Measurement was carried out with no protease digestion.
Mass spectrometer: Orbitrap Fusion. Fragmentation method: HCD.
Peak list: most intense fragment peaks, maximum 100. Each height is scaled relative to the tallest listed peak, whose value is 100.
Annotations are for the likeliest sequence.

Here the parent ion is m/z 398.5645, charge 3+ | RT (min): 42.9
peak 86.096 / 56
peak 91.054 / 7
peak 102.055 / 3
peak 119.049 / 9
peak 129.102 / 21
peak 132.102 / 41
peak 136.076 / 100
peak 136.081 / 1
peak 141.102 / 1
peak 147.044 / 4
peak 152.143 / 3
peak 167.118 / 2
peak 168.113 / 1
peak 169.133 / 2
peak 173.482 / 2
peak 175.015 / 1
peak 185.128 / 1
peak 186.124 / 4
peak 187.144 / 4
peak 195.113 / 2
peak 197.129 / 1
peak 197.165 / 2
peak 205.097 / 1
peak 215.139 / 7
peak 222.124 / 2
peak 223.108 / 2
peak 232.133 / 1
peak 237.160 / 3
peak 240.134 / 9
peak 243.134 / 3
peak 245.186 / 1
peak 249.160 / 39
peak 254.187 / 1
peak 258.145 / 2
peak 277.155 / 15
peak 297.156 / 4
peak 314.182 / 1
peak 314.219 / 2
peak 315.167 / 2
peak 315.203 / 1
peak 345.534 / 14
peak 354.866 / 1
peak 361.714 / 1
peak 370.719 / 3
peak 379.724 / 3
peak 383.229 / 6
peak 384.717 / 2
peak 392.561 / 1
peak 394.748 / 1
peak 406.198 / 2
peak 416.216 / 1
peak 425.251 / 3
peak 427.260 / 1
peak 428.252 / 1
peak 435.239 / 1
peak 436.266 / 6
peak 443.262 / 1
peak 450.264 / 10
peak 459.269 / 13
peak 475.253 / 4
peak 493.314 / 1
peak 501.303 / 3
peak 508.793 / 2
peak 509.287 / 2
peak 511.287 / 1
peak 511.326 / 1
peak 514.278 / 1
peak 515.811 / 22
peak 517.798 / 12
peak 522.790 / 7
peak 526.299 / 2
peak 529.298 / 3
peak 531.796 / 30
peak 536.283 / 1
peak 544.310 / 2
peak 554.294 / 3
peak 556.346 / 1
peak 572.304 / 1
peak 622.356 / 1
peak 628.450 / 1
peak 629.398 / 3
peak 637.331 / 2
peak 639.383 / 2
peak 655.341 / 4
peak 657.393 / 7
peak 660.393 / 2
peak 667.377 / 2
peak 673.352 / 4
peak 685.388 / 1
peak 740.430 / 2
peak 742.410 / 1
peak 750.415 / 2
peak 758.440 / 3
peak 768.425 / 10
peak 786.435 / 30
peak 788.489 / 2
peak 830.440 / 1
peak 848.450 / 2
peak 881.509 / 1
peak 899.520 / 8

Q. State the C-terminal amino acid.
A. Leucine or isoleucine, symbol L/I.

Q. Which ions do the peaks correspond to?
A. 132.102 (y1 +L); 245.186 (y2 +L); 660.393 (y6); 788.489 (y7 +K); 394.748 (y7++); 459.269 (y8++ +E); 515.811 (y9++ +L); 277.155 (b2 +YL); 406.198 (b3 +E); 848.450 (b7); 475.253 (b8++ +T); 531.796 (b9++ +L); 899.520 (y8-H2O); 450.264 (y8-H2O++); 830.440 (b7-H2O); 416.216 (b7-NH3++); 522.790 (b9-H2O++); 249.160 (a2); 392.561 (prec-H2O+++); 186.124 (KG internal); 187.144 (TL-CO internal); 197.129 (TL-H2O internal); 215.139 (TL internal); 240.134 (EK-H2O internal); 243.134 (LE internal); 258.145 (EK internal); 297.156 (EKG-H2O internal); 314.219 (KGK internal); 315.167 (EKG internal); 428.252 (LEKG internal); 443.262 (EKGK internal); 86.096 (imm L/I); 102.055 (imm E); 136.076 (imm Y)

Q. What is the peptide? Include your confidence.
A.
* YLEKGKETLL | 0.99